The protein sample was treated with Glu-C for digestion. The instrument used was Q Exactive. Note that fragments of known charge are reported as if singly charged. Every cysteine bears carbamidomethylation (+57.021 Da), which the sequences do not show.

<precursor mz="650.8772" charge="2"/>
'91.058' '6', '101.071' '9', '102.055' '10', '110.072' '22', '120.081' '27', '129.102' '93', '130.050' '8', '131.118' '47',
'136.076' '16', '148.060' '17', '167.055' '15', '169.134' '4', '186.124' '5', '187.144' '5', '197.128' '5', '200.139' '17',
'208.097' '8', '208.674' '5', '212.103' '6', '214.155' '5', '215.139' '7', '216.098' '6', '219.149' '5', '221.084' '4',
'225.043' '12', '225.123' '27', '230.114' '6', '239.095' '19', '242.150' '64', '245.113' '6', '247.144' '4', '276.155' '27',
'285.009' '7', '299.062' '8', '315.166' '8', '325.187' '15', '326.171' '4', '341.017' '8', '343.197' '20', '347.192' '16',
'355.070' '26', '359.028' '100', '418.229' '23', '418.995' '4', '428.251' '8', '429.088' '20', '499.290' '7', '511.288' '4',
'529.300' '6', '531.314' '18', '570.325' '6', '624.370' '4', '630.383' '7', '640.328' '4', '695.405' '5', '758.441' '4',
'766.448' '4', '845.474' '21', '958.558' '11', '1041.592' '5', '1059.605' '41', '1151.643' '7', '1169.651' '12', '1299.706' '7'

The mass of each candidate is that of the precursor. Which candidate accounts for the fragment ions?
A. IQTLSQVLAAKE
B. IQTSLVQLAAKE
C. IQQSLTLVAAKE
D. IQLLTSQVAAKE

Answer: A, IQTLSQVLAAKE.

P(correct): 99%
Identified fragments:
* 101.071 = imm. Q
* 102.055 = imm. E
* 130.050 = y1-H2O
* 148.060 = y1
* 214.155 = a2
* 225.123 = b2-NH3
* 242.150 = b2
* 276.155 = y2
* 315.166 = internal SQV
* 325.187 = b3-H2O
* 326.171 = b3-NH3
* 343.197 = b3
* 347.192 = y3
* 418.229 = y4
* 428.251 = internal LSQV
* 531.314 = y5
* 630.383 = y6
* 758.441 = y7
* 845.474 = y8
* 958.558 = y9
* 1041.592 = y10-H2O
* 1059.605 = y10
* 1169.651 = y11-H2O